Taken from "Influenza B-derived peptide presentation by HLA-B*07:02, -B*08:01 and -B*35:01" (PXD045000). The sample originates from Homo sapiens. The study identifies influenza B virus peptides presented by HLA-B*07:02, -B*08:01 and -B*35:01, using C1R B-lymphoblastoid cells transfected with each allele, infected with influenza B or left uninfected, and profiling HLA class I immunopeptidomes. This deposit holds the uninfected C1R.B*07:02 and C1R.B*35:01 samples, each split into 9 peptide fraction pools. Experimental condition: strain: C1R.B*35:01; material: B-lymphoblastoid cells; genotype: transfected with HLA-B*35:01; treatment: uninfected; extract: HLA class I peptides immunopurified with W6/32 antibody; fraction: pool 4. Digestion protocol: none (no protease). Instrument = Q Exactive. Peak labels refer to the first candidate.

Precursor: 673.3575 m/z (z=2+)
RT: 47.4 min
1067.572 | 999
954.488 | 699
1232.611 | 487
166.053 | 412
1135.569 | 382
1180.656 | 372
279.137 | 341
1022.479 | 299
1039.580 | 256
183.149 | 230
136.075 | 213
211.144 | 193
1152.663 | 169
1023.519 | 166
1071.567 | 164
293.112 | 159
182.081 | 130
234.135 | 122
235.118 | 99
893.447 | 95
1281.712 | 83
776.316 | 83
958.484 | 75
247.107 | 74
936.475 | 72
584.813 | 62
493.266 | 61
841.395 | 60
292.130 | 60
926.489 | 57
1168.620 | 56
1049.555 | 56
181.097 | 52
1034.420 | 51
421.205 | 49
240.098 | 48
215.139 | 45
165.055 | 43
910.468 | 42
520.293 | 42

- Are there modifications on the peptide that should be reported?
  Yes, specifically oxidation on M11.

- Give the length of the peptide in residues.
  A total of 11 residues.

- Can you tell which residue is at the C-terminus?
  Methionine, i.e. M.

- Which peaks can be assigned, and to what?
  y1 166.053
a2 183.149
b2 211.144
y2-CH4SO 215.139
y2 279.137
y4 493.266
y7 893.447
a8 926.489
b8-H2O 936.475
b8 954.488
y8-CH4SO 958.484
y8 1022.479
a9 1039.580
b9-H2O 1049.555
b9 1067.572
y9-CH4SO 1071.567
y9 1135.569
a10 1152.663
y10-CH4SO 1168.620
b10 1180.656
y10 1232.611

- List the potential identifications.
  LPIEDRETIIM(+15.99)
ID confidence: 99%

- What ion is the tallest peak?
  The ion at m/z 1067.572 is b9, corresponding to the first 9 residues (LPIEDRETI), charge 1+.